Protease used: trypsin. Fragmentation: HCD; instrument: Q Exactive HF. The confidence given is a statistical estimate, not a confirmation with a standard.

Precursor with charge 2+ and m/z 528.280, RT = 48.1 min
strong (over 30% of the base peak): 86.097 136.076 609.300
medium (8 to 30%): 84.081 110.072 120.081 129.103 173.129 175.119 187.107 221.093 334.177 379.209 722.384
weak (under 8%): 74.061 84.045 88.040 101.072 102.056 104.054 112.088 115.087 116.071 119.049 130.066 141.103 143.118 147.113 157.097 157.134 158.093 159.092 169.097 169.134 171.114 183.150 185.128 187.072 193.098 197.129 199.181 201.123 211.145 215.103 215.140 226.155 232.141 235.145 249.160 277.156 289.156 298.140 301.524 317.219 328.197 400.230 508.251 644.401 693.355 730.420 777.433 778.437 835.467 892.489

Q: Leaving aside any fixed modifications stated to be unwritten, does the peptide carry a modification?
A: The answer is no.

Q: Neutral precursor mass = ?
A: 1054.545 Da, i.e. (m/z − 1.00728) × 2.

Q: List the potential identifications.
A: YGLITEFGR (confidence 99%)

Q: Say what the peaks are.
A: 74.061 -> imm. T; 84.045 -> imm. E-H2O; 86.097 -> imm. L/I; 102.056 -> imm. E; 112.088 -> imm. R-NH3; 120.081 -> imm. F; 136.076 -> imm. Y; 143.118 -> internal-GL-CO; 158.093 -> y1-NH3; 171.114 -> internal-GL; 175.119 -> y1; 193.098 -> a2; 197.129 -> internal-IT-H2O; 215.140 -> internal-IT; 221.093 -> b2; 232.141 -> y2; 334.177 -> b3; 379.209 -> y3; 508.251 -> y4; 609.300 -> y5; 722.384 -> y6; 835.467 -> y7; 892.489 -> y8

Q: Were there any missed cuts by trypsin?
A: Missed sites: 0.

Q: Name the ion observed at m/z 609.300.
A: m/z 609.300: y5, the last 5 residues (TEFGR), charge 1+.

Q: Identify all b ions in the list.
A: b2 and b3.